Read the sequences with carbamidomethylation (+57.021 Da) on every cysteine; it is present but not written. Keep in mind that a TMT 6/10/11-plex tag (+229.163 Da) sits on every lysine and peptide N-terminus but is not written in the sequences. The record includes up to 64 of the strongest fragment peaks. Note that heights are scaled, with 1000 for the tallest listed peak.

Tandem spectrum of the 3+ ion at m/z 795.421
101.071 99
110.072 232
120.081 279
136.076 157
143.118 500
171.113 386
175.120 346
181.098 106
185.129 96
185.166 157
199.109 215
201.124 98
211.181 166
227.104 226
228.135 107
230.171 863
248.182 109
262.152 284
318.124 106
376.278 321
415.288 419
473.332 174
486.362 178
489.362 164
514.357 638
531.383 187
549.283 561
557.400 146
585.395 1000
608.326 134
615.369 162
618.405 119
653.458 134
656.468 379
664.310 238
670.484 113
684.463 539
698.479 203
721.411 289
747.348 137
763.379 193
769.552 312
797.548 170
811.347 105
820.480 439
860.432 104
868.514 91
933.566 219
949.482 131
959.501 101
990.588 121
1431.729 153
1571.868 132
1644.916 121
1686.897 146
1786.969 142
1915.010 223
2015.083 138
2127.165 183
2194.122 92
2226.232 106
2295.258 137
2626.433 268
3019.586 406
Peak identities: 175.12 (y1); 811.35 (y7); 608.33 (b3); 721.41 (b4); 820.48 (b5); 933.57 (b6); 990.59 (b7); 747.35 (y7-CH4SO); 860.43 (y8-CH4SO); 959.50 (y9-CH4SO); 101.07 (immonium Q); 136.08 (immonium Y); 230.17 (whole tag)
Potential peptides:
#1 TYNIVLGSGQVVLGM[Oxidation]DM[Oxidation]GLR [probable, 90%]
PTMs: oxidation on M15 and oxidation on M17; Matched intensity: 21%; Cleavages seen: 7 of 19; Protein: Peptidyl-prolyl cis-trans isomerase FKBP9 (FKBP9, O95302); Residues: 415-434; Species: Homo sapiens

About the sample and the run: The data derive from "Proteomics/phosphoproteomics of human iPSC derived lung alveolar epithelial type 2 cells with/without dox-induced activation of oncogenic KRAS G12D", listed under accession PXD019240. Source organism: Homo sapiens. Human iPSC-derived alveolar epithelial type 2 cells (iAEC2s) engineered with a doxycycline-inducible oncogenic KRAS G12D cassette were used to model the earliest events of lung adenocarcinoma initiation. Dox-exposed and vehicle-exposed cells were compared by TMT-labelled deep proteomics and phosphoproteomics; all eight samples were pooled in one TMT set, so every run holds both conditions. Experimental condition: strain: iPSC line with NKX2-1 GFP and SFTPC tdTomato reporters; material: iPSC-derived alveolar epithelial type 2 cells; genotype: doxycycline-inducible KRAS G12D in AAVS1; extract: whole proteome; tmt mix: doxycycline vs vehicle. For digestion, trypsin was used. Mass spectrometer: Q Exactive HF-X. Fragment peaks have been charge-reduced to 1+ wherever their charge could be determined.